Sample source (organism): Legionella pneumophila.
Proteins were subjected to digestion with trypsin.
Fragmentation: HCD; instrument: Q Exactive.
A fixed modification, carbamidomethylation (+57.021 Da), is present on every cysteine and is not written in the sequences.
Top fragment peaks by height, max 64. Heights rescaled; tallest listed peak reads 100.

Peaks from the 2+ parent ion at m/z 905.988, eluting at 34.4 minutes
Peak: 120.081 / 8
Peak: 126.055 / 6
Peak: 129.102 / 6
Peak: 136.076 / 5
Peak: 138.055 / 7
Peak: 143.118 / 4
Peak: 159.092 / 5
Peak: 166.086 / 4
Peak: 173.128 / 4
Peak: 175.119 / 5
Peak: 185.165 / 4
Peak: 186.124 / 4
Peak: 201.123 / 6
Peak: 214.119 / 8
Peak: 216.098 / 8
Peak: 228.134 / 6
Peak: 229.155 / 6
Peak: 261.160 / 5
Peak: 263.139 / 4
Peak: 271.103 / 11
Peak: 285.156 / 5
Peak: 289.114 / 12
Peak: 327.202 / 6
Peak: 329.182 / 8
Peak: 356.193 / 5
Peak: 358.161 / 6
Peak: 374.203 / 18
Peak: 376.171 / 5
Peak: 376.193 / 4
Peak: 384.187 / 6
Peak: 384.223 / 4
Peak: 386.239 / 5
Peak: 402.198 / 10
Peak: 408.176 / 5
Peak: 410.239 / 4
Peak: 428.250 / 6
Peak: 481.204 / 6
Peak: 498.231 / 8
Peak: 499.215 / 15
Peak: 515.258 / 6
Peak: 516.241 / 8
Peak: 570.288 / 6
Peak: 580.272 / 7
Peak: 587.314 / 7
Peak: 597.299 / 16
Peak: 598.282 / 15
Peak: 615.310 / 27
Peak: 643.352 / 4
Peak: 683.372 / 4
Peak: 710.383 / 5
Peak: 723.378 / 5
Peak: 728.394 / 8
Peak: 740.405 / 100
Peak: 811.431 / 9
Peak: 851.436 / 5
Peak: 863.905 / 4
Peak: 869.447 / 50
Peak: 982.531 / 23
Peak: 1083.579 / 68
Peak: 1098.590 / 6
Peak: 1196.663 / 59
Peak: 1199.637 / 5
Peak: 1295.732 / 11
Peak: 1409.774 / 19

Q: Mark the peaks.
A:
175.119,y1+ +R
376.193,y3+ +NS
643.352,y6+ +GPI
740.405,y7+ +P
869.447,y8+ +E
982.531,y9+ +I
1083.579,y10+ +T
1196.663,y11+ +I
1295.732,y12+ +V
1409.774,y13+ +N
289.114,b4+
402.198,b5+ +I
516.241,b6+ +N
615.310,b7+ +V
728.394,b8+ +I
723.378,y7-NH3+
851.436,y8-H2O+
271.103,b4-H2O+
384.187,b5-H2O+
498.231,b6-H2O+
499.215,b6-NH3+
597.299,b7-H2O+
598.282,b7-NH3+
710.383,b8-H2O+
811.431,b9-H2O+
374.203,a5+
587.314,a7+
186.124,internal-NV-CO
214.119,internal-NV
228.134,internal-IN
285.156,internal-GIN
327.202,internal-INV
384.223,internal-GINV
428.250,internal-NVIT

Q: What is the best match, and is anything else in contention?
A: SGSGINVITIEPGPINSR, probability 0.99